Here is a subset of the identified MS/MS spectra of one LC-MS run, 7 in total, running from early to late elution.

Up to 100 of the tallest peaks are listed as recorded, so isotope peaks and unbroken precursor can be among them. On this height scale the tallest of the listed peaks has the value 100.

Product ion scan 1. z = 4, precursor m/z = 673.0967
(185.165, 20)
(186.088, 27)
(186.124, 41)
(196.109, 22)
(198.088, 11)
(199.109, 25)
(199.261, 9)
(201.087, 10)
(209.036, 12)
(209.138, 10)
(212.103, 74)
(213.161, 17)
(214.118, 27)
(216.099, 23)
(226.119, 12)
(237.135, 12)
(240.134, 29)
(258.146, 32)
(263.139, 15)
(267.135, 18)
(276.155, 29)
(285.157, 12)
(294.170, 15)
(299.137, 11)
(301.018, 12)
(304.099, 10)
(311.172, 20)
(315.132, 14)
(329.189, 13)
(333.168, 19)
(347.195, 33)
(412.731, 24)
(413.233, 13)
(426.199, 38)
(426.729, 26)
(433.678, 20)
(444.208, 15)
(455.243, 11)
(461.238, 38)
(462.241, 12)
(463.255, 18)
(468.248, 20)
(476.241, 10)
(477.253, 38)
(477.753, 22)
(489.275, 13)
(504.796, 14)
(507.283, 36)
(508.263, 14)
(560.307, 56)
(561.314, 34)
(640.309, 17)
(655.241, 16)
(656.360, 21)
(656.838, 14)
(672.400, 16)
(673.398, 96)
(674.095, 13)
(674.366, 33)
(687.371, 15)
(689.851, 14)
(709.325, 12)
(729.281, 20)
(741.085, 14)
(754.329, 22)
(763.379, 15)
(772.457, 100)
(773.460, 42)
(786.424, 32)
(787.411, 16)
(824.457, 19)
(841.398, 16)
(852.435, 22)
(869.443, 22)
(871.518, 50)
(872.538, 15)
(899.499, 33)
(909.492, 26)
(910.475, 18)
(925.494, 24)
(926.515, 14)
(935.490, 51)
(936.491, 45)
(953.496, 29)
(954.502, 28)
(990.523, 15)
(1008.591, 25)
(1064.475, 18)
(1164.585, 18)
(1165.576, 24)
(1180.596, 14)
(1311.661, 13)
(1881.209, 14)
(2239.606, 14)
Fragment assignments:
y2 +EK: 276.155
y3 +A: 347.195
y4 +N: 461.238
y5 +V: 560.307
y7 +VI: 772.457
y8 +V: 871.518
y9 +H: 1008.591
y9²⁺: 504.796
y12 +MGD: 1311.661
y13³⁺ +D: 476.241
y14²⁺ +V: 763.379
b2 +(+27.99)-GK: 214.118
b4 +HR: 507.283
b7 +PTF: 852.435
b7²⁺: 426.729
b8 +T: 953.496
b8²⁺: 477.253
b10 +PN: 1164.585
b12²⁺ +VD: 689.851
b15²⁺ +MGD: 841.398
y2-H2O: 258.146
y3-H2O: 329.189
y4-NH3: 444.208
y6-NH3: 656.360
y17-H2O²⁺: 910.475
b2-H2O: 196.109
b3-H2O: 333.168
b4-H2O: 489.275
b6-H2O: 687.371
b8-H2O: 935.490
b8-H2O²⁺: 468.248
a2: 186.124
a7: 824.457
int(VI-CO): 185.165
int(NA): 186.088
int(PT): 199.109
int(AE): 201.087
int(PN): 212.103
int(VI): 213.161
int(HV): 237.135
int(VNA): 285.157
int(HR): 294.170
int(DMG): 304.099
int(PNV): 311.172
int(NAE): 315.132
int(PNVD): 426.199
y4 13C: 462.241
b8²⁺ 13C: 477.753
y5 13C: 561.314
y7 13C: 773.460
b8-H2O 13C: 936.491
b8 13C: 954.502
ID: (+27.99)-GKHRPTFTPNVDMGDHVVIVNAEK (0.85)
Molecular formula: C117H185N35O36S
Monoisotopic mass: 2688.3442 Da
Mass error: +5.0 ppm
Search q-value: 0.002
Order not shown by the fragments: G1-K2, H3-R4, P5-F7, P9-N10, M13-D15, V18-I19, E23-K24

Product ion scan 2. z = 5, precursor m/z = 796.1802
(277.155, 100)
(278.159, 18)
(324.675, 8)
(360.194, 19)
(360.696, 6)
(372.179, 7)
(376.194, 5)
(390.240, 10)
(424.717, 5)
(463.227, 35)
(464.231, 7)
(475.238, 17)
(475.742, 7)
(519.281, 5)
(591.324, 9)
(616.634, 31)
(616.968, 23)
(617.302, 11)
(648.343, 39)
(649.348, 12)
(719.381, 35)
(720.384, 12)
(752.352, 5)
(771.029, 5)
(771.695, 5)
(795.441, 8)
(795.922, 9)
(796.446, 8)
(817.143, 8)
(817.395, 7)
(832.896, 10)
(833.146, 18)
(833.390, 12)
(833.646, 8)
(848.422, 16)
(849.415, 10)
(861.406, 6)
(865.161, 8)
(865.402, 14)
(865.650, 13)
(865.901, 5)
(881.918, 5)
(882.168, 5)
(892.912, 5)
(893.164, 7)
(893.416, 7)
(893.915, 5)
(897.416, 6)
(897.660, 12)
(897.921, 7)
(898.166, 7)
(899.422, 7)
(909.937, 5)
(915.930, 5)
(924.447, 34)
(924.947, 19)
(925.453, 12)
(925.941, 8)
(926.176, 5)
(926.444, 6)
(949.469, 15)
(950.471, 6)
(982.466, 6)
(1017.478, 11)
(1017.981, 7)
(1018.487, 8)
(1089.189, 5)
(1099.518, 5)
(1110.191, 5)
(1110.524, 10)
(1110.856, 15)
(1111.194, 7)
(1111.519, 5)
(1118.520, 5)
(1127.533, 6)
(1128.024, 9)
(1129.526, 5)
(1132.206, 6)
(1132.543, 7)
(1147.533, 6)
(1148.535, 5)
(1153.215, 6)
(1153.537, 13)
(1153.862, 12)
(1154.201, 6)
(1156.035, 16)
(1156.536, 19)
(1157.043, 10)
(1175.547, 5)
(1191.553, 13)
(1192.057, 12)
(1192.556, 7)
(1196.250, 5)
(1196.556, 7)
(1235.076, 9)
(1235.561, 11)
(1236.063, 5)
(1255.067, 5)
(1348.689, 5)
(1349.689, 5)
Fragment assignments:
y3 +SNR: 376.194
y4 +S: 463.227
y5 +K: 591.324
y6 +G: 648.343
y6²⁺: 324.675
y7 +A: 719.381
y7²⁺: 360.194
y8 +E: 848.422
y8²⁺: 424.717
y9 +T: 949.469
y9²⁺: 475.238
y17²⁺: 924.447
y17³⁺: 616.634
y19²⁺ +AD: 1017.478
y21²⁺ +GY: 1127.533
y22²⁺ +G: 1156.035
y22³⁺: 771.029
y23²⁺ +A: 1191.553
y24²⁺ +S: 1235.076
y25³⁺ +I: 861.406
y33³⁺: 1153.215
b2 +YL: 277.155
b3 +I: 390.240
b4 +E: 519.281
b31³⁺: 1110.191
y16-NH3²⁺: 865.402
y17-NH3²⁺: 915.930
y21-H2O²⁺: 1118.520
y22-NH3²⁺: 1147.533
b17-NH3²⁺: 881.918
int(IEE): 372.179
b2 13C: 278.159
y7²⁺ 13C: 360.696
y4 13C: 464.231
y9²⁺ 13C: 475.742
y17³⁺ 13C: 616.968
y17³⁺ 13C2: 617.302
y6 13C: 649.348
y7 13C: 720.384
y16-NH3²⁺ 13C: 865.901
y17²⁺ 13C: 924.947
y17²⁺ 13C2: 925.453
y9 13C: 950.471
y19²⁺ 13C: 1017.981
y19²⁺ 13C2: 1018.487
b31³⁺ 13C: 1110.524
b31³⁺ 13C2: 1110.856
b31³⁺ 13C3: 1111.194
y22²⁺ 13C: 1156.536
y22²⁺ 13C2: 1157.043
y23²⁺ 13C: 1192.057
y23²⁺ 13C2: 1192.556
ID: YLIEEGGIDRTM(+15.99)ISAGGYADTRPVESNDTEAGKSSNR with an M+1 precursor (0.99)
Molecular formula: C164H263N49O64S
Monoisotopic mass: 3974.8552 Da
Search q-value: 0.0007
Order not shown by the fragments: Y1-L2, E5-M12, G17-Y18, A19-D20, T21-D28, S35-R37

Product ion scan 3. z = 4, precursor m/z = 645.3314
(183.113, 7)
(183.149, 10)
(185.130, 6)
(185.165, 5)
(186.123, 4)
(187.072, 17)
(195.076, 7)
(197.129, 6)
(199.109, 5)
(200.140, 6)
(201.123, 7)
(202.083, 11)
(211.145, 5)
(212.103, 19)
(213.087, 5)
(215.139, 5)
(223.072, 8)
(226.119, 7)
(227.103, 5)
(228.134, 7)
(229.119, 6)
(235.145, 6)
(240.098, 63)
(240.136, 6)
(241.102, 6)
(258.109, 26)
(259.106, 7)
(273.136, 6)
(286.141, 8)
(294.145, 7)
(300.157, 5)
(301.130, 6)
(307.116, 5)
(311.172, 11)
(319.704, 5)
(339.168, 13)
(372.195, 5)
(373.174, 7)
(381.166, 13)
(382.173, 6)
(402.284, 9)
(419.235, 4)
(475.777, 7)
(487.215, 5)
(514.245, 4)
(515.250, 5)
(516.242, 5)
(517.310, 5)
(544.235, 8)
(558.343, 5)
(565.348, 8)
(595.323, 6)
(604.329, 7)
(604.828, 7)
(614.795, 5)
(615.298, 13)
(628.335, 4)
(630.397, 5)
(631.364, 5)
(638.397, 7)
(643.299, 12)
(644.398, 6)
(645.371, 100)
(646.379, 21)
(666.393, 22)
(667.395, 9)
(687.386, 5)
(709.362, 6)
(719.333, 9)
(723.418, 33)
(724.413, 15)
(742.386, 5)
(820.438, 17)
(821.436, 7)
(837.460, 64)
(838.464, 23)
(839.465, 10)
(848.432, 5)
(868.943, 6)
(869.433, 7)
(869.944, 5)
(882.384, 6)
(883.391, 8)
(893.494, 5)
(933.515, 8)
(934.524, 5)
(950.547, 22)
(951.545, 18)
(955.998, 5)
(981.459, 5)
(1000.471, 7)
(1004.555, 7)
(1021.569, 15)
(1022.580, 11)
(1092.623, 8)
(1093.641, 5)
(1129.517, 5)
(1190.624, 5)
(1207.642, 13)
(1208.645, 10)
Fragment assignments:
y3 +RVK: 402.284
y4 +Y: 565.348
y5 +T: 666.393
y6 +G: 723.418
y7 +N: 837.460
y7²⁺: 419.235
y8 +L: 950.547
y8²⁺: 475.777
y9 +A: 1021.569
y10 +A: 1092.623
y11 +D: 1207.642
y11²⁺: 604.329
b2 +EQ: 258.109
y7-NH3: 820.438
y8-NH3: 933.515
y9-NH3: 1004.555
y11-NH3: 1190.624
y11-H2O²⁺: 595.323
b2-H2O: 240.098
b3-H2O: 339.168
b6-H2O: 719.333
b7-H2O: 882.384
b8-H2O: 981.459
int(AL): 185.130
int(DA): 187.072
int(QV-CO): 200.140
int(ID-CO): 201.123
int(NS): 202.083
int(QV): 228.134
int(ID): 229.119
int(NSG): 259.106
int(HY-CO): 273.136
int(GID): 286.141
int(IDA): 300.157
int(HY): 301.130
int(SGID): 373.174
int(GWH): 381.166
int(HYVN): 514.245
int(GWHY): 544.235
b2-H2O 13C: 241.102
int(GWH) 13C: 382.173
int(HYVN) 13C: 515.250
y11²⁺ 13C: 604.828
y5 13C: 667.395
y7-NH3 13C: 821.436
y7 13C: 838.464
y7 13C2: 839.465
b7-H2O 13C: 883.391
y8-NH3 13C: 934.524
y8 13C: 951.545
y9 13C: 1022.580
y11 13C: 1208.645
ID: EQVGWHYVNSGIDAALNGTYRVK with an M+1 precursor (0.98)
Molecular formula: C115H173N33O35
Monoisotopic mass: 2576.2772 Da
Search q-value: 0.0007
Order not shown by the fragments: E1-Q2, V3-I12, R21-K23

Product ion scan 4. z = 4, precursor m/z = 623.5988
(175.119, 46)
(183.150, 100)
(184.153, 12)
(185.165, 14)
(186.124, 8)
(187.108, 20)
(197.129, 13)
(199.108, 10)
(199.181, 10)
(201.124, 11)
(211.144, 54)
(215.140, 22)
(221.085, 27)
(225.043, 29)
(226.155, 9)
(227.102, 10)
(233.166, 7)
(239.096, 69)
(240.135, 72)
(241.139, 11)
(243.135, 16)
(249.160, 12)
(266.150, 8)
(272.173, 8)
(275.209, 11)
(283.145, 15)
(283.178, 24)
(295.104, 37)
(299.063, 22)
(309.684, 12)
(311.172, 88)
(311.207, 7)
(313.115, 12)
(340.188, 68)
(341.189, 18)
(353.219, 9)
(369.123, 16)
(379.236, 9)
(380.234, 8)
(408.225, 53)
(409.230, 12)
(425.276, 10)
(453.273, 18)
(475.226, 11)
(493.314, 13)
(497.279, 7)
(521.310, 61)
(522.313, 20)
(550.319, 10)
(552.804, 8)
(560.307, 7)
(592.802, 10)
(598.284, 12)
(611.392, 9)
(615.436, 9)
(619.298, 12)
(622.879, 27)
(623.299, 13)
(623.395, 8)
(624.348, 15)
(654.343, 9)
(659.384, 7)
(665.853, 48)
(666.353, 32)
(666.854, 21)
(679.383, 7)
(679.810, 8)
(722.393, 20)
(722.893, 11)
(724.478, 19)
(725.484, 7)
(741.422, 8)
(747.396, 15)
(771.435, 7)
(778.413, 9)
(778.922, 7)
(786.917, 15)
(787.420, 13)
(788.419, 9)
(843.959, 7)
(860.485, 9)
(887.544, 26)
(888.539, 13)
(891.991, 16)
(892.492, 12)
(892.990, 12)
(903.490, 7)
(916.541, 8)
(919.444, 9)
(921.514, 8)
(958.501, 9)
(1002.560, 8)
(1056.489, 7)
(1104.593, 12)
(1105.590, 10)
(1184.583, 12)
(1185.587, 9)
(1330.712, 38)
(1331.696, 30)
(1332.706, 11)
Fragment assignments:
y2 +KK: 275.209
y5 +RIA: 615.436
y7 +WD: 916.541
y9 +GM: 1104.593
y9²⁺: 552.804
y11 +PE: 1330.712
y11²⁺: 665.853
y12²⁺ +L: 722.393
y13²⁺ +E: 786.917
y15²⁺ +PI: 891.991
b2 +SV: 187.108
b6: 497.279
y13-NH3²⁺: 778.413
b3-H2O: 266.150
b5-H2O: 408.225
b5-H2O 13C: 409.230
y11²⁺ 13C: 666.353
y11²⁺ 13C2: 666.854
y12²⁺ 13C: 722.893
y13²⁺ 13C: 787.420
y15²⁺ 13C: 892.492
y15²⁺ 13C2: 892.990
y9 13C: 1105.590
ID: SVPAAAPIPIELPEGMWDRIAKK with an M+2 precursor (0.90)
Molecular formula: C114H185N29O31S
Monoisotopic mass: 2488.3512 Da
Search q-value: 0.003
Order not shown by the fragments: S1-V2, P3-A6, P7-I8, P9-I10, P13-E14, G15-M16, W17-D18, R19-A21

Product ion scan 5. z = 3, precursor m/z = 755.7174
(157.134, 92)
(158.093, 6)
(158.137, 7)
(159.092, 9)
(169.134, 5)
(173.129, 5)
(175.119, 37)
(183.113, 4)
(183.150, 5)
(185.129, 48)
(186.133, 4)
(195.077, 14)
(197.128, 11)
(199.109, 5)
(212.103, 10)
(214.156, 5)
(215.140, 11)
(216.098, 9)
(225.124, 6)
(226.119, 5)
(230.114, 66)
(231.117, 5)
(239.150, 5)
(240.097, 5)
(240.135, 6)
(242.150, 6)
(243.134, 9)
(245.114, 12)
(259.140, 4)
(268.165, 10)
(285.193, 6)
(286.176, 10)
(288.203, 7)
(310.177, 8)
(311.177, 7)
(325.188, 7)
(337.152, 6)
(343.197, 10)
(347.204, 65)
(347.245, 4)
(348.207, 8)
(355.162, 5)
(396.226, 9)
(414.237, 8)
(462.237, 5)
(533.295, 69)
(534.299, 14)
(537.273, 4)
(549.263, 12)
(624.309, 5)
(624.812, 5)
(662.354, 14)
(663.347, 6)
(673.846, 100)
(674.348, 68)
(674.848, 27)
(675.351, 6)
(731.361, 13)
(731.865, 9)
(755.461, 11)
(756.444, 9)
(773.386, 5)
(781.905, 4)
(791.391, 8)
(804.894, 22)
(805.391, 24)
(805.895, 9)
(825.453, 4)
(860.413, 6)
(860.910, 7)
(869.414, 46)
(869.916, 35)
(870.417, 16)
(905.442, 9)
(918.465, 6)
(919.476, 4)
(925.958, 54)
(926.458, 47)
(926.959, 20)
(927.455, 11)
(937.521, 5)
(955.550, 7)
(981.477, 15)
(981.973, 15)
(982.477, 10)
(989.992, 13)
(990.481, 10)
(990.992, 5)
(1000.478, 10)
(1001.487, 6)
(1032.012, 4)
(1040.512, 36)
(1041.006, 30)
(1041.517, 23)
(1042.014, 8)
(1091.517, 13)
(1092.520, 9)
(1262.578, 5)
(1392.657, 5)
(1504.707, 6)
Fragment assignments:
y1 +R: 175.119
y3 +AT: 347.204
y4 +D: 462.237
y5 +S: 549.263
y6 +L: 662.354
y7 +E: 791.391
y8 +N: 905.442
y9 +W: 1091.517
y10²⁺ +R: 624.309
y11²⁺ +V: 673.846
y12²⁺ +D: 731.361
y13²⁺ +F: 804.894
y14²⁺ +E: 869.414
y15²⁺ +L: 925.958
y16²⁺ +Q: 989.992
y17²⁺ +T: 1040.512
b2 +AI: 185.129
b3 +T: 286.176
b4 +Q: 414.237
b8: 918.465
y1-NH3: 158.093
y2-NH3: 259.140
y7-H2O: 773.386
y14-H2O²⁺: 860.413
y16-NH3²⁺: 981.477
y17-NH3²⁺: 1032.012
b3-H2O: 268.165
b4-H2O: 396.226
a2: 157.134
int(IT-H2O): 197.128
int(TQ-H2O): 212.103
int(QL-CO): 214.156
int(IT): 215.140
int(LE-H2O): 225.124
int(TQ): 230.114
int(QL): 242.150
int(LE): 243.134
int(ITQ-H2O): 325.188
int(ITQ): 343.197
imm. W: 159.092
a2 13C: 158.137
b2 13C: 186.133
int(TQ) 13C: 231.117
y3 13C: 348.207
y10²⁺ 13C: 624.812
y11²⁺ 13C: 674.348
y11²⁺ 13C2: 674.848
y11²⁺ 13C3: 675.351
y12²⁺ 13C: 731.865
y13²⁺ 13C: 805.391
y13²⁺ 13C2: 805.895
y14-H2O²⁺ 13C: 860.910
y14²⁺ 13C: 869.916
y14²⁺ 13C2: 870.417
b8 13C: 919.476
y15²⁺ 13C: 926.458
y15²⁺ 13C2: 926.959
y15²⁺ 13C3: 927.455
y16-NH3²⁺ 13C: 981.973
y16-NH3²⁺ 13C2: 982.477
y17²⁺ 13C: 1041.006
y17²⁺ 13C2: 1041.517
y17²⁺ 13C3: 1042.014
y9 13C: 1092.520
ID: AITQLEFDVRWNELSDATR with an M+1 precursor (0.99)
Molecular formula: C99H154N28O33
Monoisotopic mass: 2263.1233 Da
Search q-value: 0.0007
Order not shown by the fragments: A1-I2, A17-T18

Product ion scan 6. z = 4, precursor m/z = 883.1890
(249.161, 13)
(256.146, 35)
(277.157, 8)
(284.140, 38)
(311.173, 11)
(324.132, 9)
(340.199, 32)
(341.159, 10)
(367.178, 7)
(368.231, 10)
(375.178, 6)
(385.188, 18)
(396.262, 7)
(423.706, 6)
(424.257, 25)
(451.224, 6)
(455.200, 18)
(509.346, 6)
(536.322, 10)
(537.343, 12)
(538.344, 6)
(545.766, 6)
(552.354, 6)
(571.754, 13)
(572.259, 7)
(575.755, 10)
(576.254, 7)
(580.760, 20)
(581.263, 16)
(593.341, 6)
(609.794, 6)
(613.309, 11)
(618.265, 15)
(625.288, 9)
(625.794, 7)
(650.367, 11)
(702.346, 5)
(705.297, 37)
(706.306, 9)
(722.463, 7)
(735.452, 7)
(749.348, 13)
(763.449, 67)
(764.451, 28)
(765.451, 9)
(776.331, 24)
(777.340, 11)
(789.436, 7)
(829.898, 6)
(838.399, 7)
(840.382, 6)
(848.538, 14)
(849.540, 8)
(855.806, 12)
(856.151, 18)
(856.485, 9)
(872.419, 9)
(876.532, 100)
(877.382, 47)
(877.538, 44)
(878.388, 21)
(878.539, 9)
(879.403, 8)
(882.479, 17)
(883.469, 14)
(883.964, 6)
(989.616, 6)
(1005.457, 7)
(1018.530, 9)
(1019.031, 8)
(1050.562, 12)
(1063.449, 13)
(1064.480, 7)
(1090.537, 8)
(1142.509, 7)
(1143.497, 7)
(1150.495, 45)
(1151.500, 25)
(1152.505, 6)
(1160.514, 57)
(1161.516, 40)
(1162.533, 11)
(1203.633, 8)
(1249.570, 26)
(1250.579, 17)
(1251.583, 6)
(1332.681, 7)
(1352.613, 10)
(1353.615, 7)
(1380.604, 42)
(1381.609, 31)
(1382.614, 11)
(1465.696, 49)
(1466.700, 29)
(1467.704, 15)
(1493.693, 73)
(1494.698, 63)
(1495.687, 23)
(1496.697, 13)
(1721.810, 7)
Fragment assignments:
y3 +QGH: 341.159
y4 +N: 455.200
y5 +Y: 618.265
y6 +S: 705.297
y7 +A: 776.331
y8 +T: 877.382
y9 +W: 1063.449
y10 +P: 1160.514
y10²⁺: 580.760
y20²⁺: 1018.530
b6: 613.309
b8 +MQ: 872.419
b10 +YD: 1150.495
b10²⁺: 575.755
b11 +V: 1249.570
b11²⁺: 625.288
b12 +M: 1380.604
b13 +I: 1493.693
y3-NH3: 324.132
y10-H2O: 1142.509
y10-NH3: 1143.497
y10-H2O²⁺: 571.754
a12: 1352.613
a13: 1465.696
int(PVGG): 311.173
int(PGGK): 340.199
int(PWT-H2O): 367.178
int(PWT): 385.188
int(PVGGL): 424.257
int(PGGKPV): 536.322
int(PVGGLI): 537.343
int(PVGGLI) 13C: 538.344
y10-H2O²⁺ 13C: 572.259
b10²⁺ 13C: 576.254
y10²⁺ 13C: 581.263
b11²⁺ 13C: 625.794
y6 13C: 706.306
y7 13C: 777.340
y8 13C: 878.388
y20²⁺ 13C: 1019.031
b10 13C: 1151.500
b10 13C2: 1152.505
y10 13C: 1161.516
b11 13C: 1250.579
b11 13C2: 1251.583
a12 13C: 1353.615
b12 13C: 1381.609
b12 13C2: 1382.614
a13 13C: 1466.700
a13 13C2: 1467.704
b13 13C: 1494.698
ID: GADNVRMQYDVMIPGGKPVGGLIPWTASYNQGH with an M+1 precursor (0.99)
Molecular formula: C156H238N44O46S2
Monoisotopic mass: 3527.7078 Da
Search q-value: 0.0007
Order not shown by the fragments: G1-R6, M7-Q8, Y9-D10, P14-I23, Q31-H33

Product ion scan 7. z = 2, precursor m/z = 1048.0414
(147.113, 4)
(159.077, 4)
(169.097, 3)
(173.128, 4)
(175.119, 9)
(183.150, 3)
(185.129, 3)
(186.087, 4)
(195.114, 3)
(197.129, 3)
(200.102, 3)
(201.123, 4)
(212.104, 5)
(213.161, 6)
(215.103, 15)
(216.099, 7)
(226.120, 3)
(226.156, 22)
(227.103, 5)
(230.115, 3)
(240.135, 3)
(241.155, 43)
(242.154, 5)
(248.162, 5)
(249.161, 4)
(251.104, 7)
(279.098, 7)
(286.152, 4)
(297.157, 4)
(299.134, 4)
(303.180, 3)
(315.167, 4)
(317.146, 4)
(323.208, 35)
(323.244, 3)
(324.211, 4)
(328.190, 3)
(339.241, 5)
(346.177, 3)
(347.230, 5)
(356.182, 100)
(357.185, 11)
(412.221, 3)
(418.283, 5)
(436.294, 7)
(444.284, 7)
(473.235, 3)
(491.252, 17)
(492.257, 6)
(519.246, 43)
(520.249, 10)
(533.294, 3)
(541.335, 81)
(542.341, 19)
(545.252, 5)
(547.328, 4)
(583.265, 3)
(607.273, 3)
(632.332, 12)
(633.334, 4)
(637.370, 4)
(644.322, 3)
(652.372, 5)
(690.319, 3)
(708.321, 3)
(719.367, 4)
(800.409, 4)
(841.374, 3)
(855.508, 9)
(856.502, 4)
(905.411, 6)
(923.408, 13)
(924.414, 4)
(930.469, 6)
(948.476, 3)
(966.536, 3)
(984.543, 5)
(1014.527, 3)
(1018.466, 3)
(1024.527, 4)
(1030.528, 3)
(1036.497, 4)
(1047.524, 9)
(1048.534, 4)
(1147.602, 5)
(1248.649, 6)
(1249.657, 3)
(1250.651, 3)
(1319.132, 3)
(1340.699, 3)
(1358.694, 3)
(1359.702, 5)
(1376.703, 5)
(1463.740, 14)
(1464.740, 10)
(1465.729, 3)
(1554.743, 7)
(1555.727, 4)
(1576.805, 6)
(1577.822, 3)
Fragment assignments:
y3 +KIS: 347.230
y4 +P: 444.284
y5 +P: 541.335
y9: 984.543
y10 +Y: 1147.602
y11 +T: 1248.649
y12 +Q: 1376.703
y13 +S: 1463.740
b2 +(+27.99)-IV: 241.155
b3 +D: 356.182
b4 +Y: 519.246
b5 +L: 632.332
b6 +S: 719.367
b8 +QT: 948.476
b13: 1554.743
y2-H2O: 201.123
y6-H2O: 652.372
y9-H2O: 966.536
y12-H2O: 1358.694
b8-H2O: 930.469
a2: 213.161
a3: 328.190
a4: 491.252
int(PP): 195.114
int(QT-H2O): 212.104
int(VD): 215.103
int(SQ): 216.099
int(PK): 226.156
int(EP): 227.103
int(QT): 230.115
int(DY-CO): 251.104
int(DY): 279.098
int(EGK-H2O): 297.157
int(SQT-H2O): 299.134
int(EGK): 315.167
int(SQT): 317.146
int(PPK): 323.208
int(PKI): 339.241
int(GKEP): 412.221
int(PPKI): 436.294
int(PPK) 13C: 324.211
b3 13C: 357.185
a4 13C: 492.257
b4 13C: 520.249
y5 13C: 542.341
b5 13C: 633.334
y11 13C: 1249.657
y11 13C2: 1250.651
y12-H2O 13C: 1359.702
y13 13C: 1464.740
ID: (+27.99)-IVDYLSQTYEGKEPPKIS (0.90)
Molecular formula: C95H147N21O32
Monoisotopic mass: 2094.0521 Da
Mass error: +7.7 ppm
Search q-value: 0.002
Order not shown by the fragments: I1-V2, E10-E13, K16-S18

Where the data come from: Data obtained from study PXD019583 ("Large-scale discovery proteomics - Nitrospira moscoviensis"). This sample is of Nitrospira moscoviensis origin. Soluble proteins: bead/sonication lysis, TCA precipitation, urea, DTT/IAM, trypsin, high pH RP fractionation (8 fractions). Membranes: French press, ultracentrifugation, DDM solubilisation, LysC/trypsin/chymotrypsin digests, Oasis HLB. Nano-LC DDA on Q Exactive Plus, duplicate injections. Experimental condition: strain: M-1; genome: NZ_CP011801.1; material: cells; medium: NOB mineral salts medium with nitrite; setting: membrane bioreactor, steady state; extract: membrane protein fraction (DDM solubilised). Digestion was done with trypsin.